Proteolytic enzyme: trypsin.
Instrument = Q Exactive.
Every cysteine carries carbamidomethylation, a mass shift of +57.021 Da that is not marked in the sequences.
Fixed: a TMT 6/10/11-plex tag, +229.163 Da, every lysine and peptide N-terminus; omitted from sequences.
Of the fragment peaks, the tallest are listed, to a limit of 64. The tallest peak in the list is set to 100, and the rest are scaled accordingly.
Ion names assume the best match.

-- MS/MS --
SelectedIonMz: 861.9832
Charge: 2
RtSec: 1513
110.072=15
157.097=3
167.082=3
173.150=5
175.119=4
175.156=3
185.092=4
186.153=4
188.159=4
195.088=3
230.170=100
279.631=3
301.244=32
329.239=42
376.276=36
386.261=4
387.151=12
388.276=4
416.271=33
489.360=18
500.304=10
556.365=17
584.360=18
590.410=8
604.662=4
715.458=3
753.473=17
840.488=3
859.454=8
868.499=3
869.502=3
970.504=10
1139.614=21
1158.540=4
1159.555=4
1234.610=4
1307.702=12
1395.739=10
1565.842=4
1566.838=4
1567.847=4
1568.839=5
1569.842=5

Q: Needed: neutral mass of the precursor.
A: 1721.952 Da [(m/z − 1.00728) × 2].

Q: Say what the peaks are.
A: 230.170 -> tag ion, 329.239 -> b1, 376.276 -> y1, 416.271 -> b2, 301.244 -> a1, 1139.614 -> y8, 584.360 -> b4, 489.360 -> y2, 753.473 -> y4, 556.365 -> a4, 387.151 -> int. PSSD, 1307.702 -> y10, 970.504 -> b8, 590.410 -> y3, 388.276 -> a2, 185.092 -> int. SP, 1234.610 -> b10, 167.082 -> int. SP-H2O, 157.097 -> int. SP-CO, 869.502 -> y5 M+1, 868.499 -> y5

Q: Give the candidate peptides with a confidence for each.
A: VSPAPSSDYTLK, probability 0.99

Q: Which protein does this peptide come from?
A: Alpha-2-macroglobulin-like protein 1 isoform X1 (a2m2b, A0A8N7T6S1), residues 860 to 871 (shared; other genes: 7).

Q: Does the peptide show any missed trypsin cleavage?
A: No.

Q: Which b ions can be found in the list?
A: b1, b2, b4, b8 and b10.

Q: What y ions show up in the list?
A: y1, y2, y3, y4, y5, y8 and y10.